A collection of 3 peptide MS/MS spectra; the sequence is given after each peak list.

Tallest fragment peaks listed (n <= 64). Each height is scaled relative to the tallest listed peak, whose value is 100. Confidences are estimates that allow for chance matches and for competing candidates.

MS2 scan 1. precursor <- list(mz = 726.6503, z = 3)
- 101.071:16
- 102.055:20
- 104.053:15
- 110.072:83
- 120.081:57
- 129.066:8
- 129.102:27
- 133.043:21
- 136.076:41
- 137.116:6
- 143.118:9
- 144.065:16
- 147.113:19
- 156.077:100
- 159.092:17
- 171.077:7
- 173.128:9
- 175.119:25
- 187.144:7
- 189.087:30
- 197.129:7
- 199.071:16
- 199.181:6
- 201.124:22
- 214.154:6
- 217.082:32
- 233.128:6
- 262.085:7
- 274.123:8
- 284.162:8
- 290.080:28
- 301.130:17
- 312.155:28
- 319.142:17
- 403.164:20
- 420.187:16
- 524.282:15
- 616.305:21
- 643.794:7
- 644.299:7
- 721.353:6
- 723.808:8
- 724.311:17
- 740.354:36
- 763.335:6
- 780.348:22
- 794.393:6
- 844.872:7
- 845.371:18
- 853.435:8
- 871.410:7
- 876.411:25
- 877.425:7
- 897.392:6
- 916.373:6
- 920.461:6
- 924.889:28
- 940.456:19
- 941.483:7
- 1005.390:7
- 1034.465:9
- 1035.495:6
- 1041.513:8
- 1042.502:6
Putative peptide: DTIC[Carbamidomethyl]ELC[Carbamidomethyl]GESHPYPVTYH 0.99
Theoretical neutral mass: 2176.9194 Da | Mass error: +4.4 ppm | Intensity explained: 57% | Protein's organism: Homo sapiens | Neutral mass: 2176.929 Da
Ion assignments: y(1) (156.08); y(2) (319.14); y(3) (420.19); y(5) (616.31); y(11)++ (643.79); y(12)++ (723.81); y(13)++ (780.35); y(14)++ (844.87); y(15)++ (924.89); b(2) (217.08); y(2)-H2O (301.13); b(2)-H2O (199.07); b(3)-H2O (312.16); a(2) (189.09); int. VT-CO (173.13); int. PV (197.13); int. VT (201.12); int. C[Carbamidomethyl]E-CO (262.09); int. IC[Carbamidomethyl] (274.12); int. C[Carbamidomethyl]E (290.08); int. IC[Carbamidomethyl]E (403.16); int. PYPVTY (721.35); imm E (102.06); imm H (110.07); imm C(cam) (133.04); imm Y (136.08); y(11)++ 13C (644.30)

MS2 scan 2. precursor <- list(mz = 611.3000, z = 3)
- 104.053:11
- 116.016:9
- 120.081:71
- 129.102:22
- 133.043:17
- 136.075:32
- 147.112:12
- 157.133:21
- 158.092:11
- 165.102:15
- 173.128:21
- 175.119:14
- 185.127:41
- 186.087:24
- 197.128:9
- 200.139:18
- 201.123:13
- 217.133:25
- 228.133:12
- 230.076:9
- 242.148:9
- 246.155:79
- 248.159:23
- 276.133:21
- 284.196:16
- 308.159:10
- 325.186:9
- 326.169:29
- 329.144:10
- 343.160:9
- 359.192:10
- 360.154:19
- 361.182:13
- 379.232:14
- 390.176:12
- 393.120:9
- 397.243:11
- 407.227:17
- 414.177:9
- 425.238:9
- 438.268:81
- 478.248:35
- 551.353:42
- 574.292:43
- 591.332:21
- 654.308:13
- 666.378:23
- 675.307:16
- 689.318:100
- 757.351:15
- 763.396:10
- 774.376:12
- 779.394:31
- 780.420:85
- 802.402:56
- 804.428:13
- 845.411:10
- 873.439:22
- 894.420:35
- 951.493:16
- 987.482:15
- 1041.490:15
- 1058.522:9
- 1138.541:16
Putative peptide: FQNLDGVANALDNVDAR 0.99
Theoretical neutral mass: 1830.8860 Da | Mass error: -4.3 ppm | Intensity explained: 38% | Protein's organism: Homo sapiens | Neutral mass: 1830.878 Da
Ion assignments: y(1) (175.12); y(2) (246.16); y(3) (361.18); y(5) (574.29); y(6) (689.32); y(7) (802.40); y(8) (873.44); y(9) (987.48); y(10) (1058.52); b(2) (276.13); b(3) (390.18); b(6) (675.31); b(7) (774.38); b(8) (845.41); y(1)-NH3 (158.09); y(10)-NH3 (1041.49); b(7)-NH3 (757.35); int. GVA (228.13); int. DNV (329.14); int. NLD (343.16); imm F (120.08)

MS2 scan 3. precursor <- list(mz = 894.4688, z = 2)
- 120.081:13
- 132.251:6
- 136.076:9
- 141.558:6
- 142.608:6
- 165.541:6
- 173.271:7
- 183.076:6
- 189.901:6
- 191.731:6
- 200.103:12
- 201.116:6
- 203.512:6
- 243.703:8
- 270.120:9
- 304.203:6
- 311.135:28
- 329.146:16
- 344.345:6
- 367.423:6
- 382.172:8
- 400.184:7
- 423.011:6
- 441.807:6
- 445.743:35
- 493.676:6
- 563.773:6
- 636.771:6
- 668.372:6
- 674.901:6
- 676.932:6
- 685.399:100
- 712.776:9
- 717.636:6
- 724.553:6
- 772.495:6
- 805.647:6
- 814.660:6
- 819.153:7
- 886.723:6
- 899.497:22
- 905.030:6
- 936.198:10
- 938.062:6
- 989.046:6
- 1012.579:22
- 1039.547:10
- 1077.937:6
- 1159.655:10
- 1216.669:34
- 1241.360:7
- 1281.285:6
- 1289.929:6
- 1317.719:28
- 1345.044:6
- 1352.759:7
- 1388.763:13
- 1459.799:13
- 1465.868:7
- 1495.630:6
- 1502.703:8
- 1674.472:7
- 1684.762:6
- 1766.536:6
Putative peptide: EAQAATGFIVDPVSNLR 0.99
Theoretical neutral mass: 1786.9214 Da | Mass error: +0.9 ppm | Intensity explained: 50% | Protein's organism: Homo sapiens | Neutral mass: 1786.923 Da
Ion assignments: y(6) (685.40); y(8) (899.50); y(9) (1012.58); y(10) (1159.66); y(11) (1216.67); y(12) (1317.72); y(13) (1388.76); y(14) (1459.80); b(3) (329.15); b(4) (400.18); y(6)-NH3 (668.37); b(2)-H2O (183.08); b(3)-H2O (311.14); b(4)-H2O (382.17); int. AQ (200.10); imm F (120.08)

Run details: The material is from Homo sapiens. Fragment ions were generated by HCD.